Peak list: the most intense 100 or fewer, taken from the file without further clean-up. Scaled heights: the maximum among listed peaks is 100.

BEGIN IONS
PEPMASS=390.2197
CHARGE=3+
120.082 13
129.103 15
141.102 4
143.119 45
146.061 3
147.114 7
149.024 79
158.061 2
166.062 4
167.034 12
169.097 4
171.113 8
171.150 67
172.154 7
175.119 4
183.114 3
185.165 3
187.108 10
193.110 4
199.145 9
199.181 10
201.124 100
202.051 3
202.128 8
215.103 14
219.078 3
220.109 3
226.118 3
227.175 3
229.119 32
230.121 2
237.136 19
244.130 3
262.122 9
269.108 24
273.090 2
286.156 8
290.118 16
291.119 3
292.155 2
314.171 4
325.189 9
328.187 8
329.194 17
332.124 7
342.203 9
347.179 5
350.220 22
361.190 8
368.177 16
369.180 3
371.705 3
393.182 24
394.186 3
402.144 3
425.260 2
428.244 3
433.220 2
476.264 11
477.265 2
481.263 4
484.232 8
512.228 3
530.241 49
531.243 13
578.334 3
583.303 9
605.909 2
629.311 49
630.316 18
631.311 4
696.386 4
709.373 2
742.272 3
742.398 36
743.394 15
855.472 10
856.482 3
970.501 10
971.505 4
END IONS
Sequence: VVDLIVHMS[Formyl]K
Estimated confidence: strong, 90%
Theoretical neutral mass: 1167.6322 Da
Mass error: +4.3 ppm
Intensity explained: 41%
Cleavages seen: 7 of 9
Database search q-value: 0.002
Precursor neutral mass: 1167.637 Da
Residues whose order the peaks leave open: M8-S9
Peak annotations:
- 171.150: a2
- 629.311: y5
- 530.241: y4
- 742.398: y6
- 393.182: y3
- 350.220: int. IVH
- 630.316: y5 13C
- 368.177: int. VHM
- 129.103: y1-H2O
- 531.243: y4 13C
- 970.501: y8
- 855.472: y7
- 199.145: b2
- 342.203: int. DLI
- 328.187: int. VDL
- 172.154: a2 13C
- 147.114: y1
- 971.505: y8 13C
- 481.263: int. IVHM
- 314.171: b3
- 512.228: y4-H2O
- 244.130: y2-H2O
- 428.244: y7++
- 371.705: y6++
- 369.180: int. VHM 13C
- 394.186: y3 13C
- 856.482: y7 13C

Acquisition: The sample analysed here came from Arabidopsis thaliana. Recorded for this sample: strain: Col-0; genotype: wild type; material: seedlings (cotyledons); treatment: none (no lincomycin); time: 6 days after sowing; extract: soluble protein fraction. enzyme=trypsin. Run on Q Exactive.